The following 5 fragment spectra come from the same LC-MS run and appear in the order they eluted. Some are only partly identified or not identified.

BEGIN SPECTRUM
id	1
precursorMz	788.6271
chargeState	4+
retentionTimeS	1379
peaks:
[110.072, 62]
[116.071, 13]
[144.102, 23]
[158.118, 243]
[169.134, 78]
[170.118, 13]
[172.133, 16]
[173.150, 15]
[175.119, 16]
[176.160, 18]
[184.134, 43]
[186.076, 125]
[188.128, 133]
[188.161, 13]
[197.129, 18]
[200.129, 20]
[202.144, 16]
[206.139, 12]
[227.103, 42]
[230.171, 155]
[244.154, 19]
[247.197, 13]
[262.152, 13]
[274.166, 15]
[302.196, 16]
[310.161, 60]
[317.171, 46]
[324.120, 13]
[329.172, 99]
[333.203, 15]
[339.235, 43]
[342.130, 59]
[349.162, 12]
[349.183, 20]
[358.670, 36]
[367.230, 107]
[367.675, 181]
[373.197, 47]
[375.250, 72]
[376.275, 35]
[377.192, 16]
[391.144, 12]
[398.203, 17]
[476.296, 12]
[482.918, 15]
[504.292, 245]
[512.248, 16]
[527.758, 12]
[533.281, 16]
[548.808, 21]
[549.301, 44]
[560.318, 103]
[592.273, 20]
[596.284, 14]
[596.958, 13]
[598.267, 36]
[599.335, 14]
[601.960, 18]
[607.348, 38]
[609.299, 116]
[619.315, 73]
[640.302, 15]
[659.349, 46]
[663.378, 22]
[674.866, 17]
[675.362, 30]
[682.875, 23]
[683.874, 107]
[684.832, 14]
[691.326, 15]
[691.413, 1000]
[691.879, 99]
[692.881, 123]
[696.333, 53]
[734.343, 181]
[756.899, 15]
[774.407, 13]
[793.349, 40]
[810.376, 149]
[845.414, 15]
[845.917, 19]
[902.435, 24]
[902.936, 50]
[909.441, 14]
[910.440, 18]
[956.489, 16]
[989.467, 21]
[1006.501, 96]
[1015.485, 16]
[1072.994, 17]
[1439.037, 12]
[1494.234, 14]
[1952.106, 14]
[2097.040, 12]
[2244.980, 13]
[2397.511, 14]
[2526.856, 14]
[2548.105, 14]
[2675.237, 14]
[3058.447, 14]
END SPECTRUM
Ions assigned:
y1 +R 175.119
y2 +S 262.152
y3 +S 349.183
y4 +Y 512.248
y5 +P 609.299
y6 +S 696.333
y7 +N 810.376
y8 +V 909.441
y9 +P 1006.501
b1 +(+229.16)-H 367.230
b2 +H 504.292
b3 +D 619.315
b3^2 310.161
b4 +D 734.343
b4^2 367.675
b7^2 +PEK(+229.16) 659.349
b8^3 +E 482.918
b10^2 +QD 845.414
b11^2 +N 902.435
b11^3 601.960
b13^2 +PE 1015.485
b14^2 +D 1072.994
y5-17 592.273
y7-17 793.349
y9-17 989.467
b4-18^2 358.670
a1 339.235
a2 476.296
int. DPE-18 324.120
int. DPE 342.130
int. PVNS 398.203
int. PEK(+229.16)EQD 956.489
immonium H 110.072
cleaved tag 230.171
b10^2 M+1 845.917
b11^2 M+1 902.936
y8 M+1 910.440
Peptide matches: {"(+229.16)-HHDDPEK(+229.16)EQDNPEDPVNSPYSSR with an M+1 precursor": "99%"}
Neutral mass: 3150.479 Da (M+1 peak)

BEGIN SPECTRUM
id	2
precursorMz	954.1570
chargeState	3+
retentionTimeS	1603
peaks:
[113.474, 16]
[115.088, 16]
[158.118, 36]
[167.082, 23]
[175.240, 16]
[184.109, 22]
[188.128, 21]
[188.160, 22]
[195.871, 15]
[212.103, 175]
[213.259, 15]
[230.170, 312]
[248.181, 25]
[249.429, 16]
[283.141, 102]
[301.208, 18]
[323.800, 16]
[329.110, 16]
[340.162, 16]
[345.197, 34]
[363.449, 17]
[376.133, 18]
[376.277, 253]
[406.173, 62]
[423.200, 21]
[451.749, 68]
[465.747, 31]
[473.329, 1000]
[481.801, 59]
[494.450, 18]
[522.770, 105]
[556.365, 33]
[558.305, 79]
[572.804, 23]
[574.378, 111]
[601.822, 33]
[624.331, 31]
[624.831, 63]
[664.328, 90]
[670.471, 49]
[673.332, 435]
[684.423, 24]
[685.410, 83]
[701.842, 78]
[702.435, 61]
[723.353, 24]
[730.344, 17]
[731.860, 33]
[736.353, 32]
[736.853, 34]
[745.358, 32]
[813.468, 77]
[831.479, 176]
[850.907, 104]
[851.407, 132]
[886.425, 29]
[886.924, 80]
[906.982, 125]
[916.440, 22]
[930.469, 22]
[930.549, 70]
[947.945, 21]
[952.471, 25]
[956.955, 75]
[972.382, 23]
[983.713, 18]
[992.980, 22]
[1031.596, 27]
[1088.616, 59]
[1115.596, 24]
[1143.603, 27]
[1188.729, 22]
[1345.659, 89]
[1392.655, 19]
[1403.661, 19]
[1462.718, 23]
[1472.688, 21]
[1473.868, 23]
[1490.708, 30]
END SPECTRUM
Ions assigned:
y1 +K(+229.16) 376.277
y2 +P 473.329
y3 +T 574.378
y4 +Q 702.435
y5 +E 831.479
y6 +V 930.549
y7 +T 1031.596
y8 +G 1088.616
b1 +(+229.16)-A 301.208
b6^2 465.747
b7^2 +N 522.770
b8 +V 1143.603
b10 +SD 1345.659
b10^2 673.332
b11^2 +G 701.842
b12^2 +S 745.358
b14^2 +PN 850.907
b15^2 +A 886.425
y3-18 556.365
y4-18 684.423
y4-17 685.410
y5-18 813.468
b10-18^2 664.328
b12-17 1472.688
b12-18^2 736.353
b12-17^2 736.853
b17-17^2 956.955
a8 1115.596
int. PN-28 184.109
int. PN 212.103
int. PNA 283.141
int. PNAG 340.162
cleaved tag 230.170
b14^2 M+1 851.407
b15^2 M+1 886.924
Peptide matches: {"(+229.16)-ANRTEENVSDGSPNAGTVEQTPK(+229.16) with an M+1 precursor": "99%"}
Neutral mass: 2859.449 Da (M+1 peak)

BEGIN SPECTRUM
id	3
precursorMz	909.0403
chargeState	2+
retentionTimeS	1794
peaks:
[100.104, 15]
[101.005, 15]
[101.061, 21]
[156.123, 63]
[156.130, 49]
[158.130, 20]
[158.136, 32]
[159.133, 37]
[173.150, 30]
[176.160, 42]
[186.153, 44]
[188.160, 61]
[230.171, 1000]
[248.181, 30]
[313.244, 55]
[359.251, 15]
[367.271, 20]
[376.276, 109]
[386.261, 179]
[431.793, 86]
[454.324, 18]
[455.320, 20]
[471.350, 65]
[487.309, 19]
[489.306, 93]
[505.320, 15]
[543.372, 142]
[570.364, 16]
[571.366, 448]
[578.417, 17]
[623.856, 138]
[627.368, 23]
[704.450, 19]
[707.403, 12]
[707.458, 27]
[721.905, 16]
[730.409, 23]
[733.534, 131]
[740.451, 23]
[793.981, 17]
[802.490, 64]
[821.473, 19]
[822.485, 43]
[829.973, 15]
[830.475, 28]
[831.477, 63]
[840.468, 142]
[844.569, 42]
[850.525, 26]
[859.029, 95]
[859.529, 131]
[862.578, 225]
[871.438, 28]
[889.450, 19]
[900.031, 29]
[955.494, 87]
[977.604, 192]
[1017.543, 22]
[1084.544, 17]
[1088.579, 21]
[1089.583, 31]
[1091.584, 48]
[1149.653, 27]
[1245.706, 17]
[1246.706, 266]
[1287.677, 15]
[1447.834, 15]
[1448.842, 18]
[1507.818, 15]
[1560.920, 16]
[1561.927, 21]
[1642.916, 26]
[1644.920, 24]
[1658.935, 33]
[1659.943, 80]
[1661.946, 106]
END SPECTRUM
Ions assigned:
y1 +K(+229.16) 376.276
y2 +K(+229.16) 733.534
y3 +E 862.578
y4 +D 977.604
y4^2 489.306
y6 +GD 1149.653
y7 +P 1246.706
y7^2 623.856
b2 +(+229.16)-IK(+100.02) 571.366
b5 +PGD 840.468
b6 +D 955.494
b7 +E 1084.544
y1-17 359.251
y3-18 844.569
a2 543.372
precursor-18^2 900.031
int. PGDDEK(+229.16) 871.438
cleaved tag 230.171
Peptide matches: {"(+229.16)-IK(+100.02)PGDDEK(+229.16)K(+229.16)": "90%"}
Neutral mass: 1816.066 Da

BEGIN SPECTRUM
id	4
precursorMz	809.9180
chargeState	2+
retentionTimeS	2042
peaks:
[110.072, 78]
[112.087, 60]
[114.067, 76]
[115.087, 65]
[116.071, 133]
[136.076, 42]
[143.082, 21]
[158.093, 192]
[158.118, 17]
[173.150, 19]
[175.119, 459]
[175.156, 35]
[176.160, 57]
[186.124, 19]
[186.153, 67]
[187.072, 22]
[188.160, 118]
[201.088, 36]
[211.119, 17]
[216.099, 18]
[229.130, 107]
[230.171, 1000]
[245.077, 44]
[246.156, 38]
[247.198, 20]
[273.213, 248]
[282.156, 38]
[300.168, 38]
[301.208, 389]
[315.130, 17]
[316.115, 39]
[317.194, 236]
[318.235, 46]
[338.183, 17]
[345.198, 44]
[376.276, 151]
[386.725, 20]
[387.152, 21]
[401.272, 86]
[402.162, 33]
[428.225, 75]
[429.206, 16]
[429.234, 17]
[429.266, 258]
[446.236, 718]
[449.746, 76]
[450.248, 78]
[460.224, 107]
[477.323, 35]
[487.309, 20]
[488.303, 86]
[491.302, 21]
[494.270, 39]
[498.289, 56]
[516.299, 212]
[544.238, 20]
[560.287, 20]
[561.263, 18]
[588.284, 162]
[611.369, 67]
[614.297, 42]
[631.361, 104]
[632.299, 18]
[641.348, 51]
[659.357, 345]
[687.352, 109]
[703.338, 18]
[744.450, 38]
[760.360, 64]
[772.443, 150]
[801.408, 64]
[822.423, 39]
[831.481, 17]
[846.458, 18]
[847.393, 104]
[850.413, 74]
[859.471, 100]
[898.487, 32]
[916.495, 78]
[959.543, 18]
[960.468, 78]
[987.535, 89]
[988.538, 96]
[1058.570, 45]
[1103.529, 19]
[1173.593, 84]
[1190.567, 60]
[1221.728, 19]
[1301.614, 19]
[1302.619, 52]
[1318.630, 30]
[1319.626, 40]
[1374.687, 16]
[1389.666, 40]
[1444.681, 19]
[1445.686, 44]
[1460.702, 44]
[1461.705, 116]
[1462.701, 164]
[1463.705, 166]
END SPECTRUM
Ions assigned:
y1 +R 175.119
y2 +A 246.156
y3 +A 317.194
y4 +E 446.236
y5 +D 561.263
y6 +A 632.299
y7 +A 703.338
y8 +G 760.360
y9 +S 847.393
y10 +L 960.468
y11 +E(+14.02) 1103.529
y12 +S 1190.567
y13 +Q 1318.630
b1 +(+229.16)-A 301.208
b2 +Q 429.266
b3 +S 516.299
b4 +E(+14.02) 659.357
b5 +L 772.443
b6 +S 859.471
b7 +G 916.495
b8 +A 987.535
b9 +A 1058.570
b10 +D 1173.593
y1-17 158.093
y2-17 229.130
y3-17 300.168
y4-18 428.225
y4-17 429.206
y5-17 544.238
b3-18 498.289
b4-18 641.348
b7-18 898.487
a1 273.213
a2 401.272
a3 488.303
a4 631.361
a5 744.450
a6 831.481
a8 959.543
precursor-17^2 801.408
int. AA-28 115.087
int. AA 143.082
int. AD 187.072
int. EA 201.088
int. QS 216.099
int. DE 245.077
int. GAAD 315.130
int. ADE 316.115
int. AADE 387.152
immonium R-17 112.087
cleaved tag 230.171
b8 M+1 988.538
y13 M+1 1319.626
Peptide matches: {"(+229.16)-AQSE(+14.02)LSGAADEAAR": "90%"}
Neutral mass: 1617.821 Da

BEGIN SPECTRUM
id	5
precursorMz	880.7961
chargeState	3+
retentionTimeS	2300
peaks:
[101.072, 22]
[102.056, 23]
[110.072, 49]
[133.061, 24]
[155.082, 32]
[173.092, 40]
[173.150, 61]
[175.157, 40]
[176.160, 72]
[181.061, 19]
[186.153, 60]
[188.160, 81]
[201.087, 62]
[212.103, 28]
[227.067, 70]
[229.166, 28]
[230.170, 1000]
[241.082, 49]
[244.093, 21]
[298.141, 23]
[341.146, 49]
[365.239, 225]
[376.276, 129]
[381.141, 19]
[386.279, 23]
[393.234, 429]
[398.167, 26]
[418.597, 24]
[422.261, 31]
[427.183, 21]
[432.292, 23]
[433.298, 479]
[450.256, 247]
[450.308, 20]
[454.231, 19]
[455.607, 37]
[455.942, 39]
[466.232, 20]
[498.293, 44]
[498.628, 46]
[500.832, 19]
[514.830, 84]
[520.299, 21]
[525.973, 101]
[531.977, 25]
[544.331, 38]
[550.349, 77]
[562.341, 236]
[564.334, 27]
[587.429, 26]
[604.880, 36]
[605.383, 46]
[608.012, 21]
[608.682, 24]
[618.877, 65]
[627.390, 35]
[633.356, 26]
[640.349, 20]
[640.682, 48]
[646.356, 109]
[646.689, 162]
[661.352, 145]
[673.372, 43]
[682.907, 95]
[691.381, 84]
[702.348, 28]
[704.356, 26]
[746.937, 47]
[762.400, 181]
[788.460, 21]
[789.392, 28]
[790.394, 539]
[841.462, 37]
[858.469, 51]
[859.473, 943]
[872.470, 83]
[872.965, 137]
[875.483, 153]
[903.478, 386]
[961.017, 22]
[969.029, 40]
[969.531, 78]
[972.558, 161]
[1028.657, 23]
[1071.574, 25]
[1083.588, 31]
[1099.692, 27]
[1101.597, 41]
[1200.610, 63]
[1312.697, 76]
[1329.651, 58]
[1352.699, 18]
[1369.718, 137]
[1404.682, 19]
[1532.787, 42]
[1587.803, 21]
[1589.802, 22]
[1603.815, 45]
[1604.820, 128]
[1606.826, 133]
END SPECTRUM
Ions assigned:
b1 +(+229.16)-K(+229.16) 587.429
b3^2 +AL 386.279
b4^2 +Q 450.308
b5 +E 1028.657
b5^2 514.830
b6 +A 1099.692
b6^2 550.349
b7^2 +H 618.877
b8^2 +Q 682.907
b9^2 +Q 746.937
b13^2 969.029
b10-18^2 788.460
immonium Q 101.072
immonium E 102.056
immonium H 110.072
cleaved tag 230.170
b13^2 M+1 969.531
Peptide matches: {"(+229.16)-K(+229.16)ALQEAHQQTLDDLQAEED": "60%"}
Neutral mass: 2639.366 Da

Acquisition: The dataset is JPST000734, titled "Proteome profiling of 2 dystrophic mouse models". Sample source (organism): Mus musculus. Recorded for this sample: strain: C57BL/6 background; material: tibialis anterior muscle; health: mixed: healthy and Duchenne muscular dystrophy models; time: 16 weeks of age; multiplexed genotypes: wild type, mdx, mdx52 (3 mice each); fraction: IEF fraction 40. The proteins underwent trypsin digestion. Acquired on Q Exactive with HCD.